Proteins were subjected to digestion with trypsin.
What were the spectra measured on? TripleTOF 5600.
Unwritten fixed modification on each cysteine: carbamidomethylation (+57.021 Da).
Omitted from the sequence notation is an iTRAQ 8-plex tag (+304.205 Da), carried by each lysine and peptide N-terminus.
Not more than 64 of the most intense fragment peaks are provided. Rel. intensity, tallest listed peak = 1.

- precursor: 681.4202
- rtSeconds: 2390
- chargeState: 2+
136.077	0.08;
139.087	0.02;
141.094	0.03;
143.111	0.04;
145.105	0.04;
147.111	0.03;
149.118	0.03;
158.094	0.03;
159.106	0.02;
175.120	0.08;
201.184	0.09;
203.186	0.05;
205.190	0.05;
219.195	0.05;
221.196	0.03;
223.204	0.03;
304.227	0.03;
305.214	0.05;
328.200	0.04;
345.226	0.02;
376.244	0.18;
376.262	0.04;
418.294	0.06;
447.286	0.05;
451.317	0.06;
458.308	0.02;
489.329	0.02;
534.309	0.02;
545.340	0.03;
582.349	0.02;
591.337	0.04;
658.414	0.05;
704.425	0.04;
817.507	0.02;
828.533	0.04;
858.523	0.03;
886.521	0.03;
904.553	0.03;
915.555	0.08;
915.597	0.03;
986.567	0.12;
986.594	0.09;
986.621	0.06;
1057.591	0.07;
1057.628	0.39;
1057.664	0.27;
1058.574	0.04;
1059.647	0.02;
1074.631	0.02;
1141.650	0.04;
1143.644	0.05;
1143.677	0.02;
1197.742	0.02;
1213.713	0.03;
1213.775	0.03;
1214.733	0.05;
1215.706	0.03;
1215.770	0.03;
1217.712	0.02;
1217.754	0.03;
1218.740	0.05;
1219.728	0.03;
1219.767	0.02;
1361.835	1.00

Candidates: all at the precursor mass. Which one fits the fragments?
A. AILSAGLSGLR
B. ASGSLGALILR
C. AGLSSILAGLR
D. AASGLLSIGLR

Candidate D. Number of matched b and y ions: 8 for A, 4 for B, 5 for C and 16 for D.

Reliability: 0.99
Interpreted peaks:
158.094,y1-NH3
175.120,y1
305.214,intact tag
328.200,y3-NH3
345.226,y3
376.244,b1
447.286,b2
458.308,y4
534.309,b3
545.340,y5
591.337,b4
658.414,y6
704.425,b5
817.507,b6
828.533,y8
886.521,b7-H2O
904.553,b7
915.555,y9
986.594,y10
1074.631,b9
1361.835,prec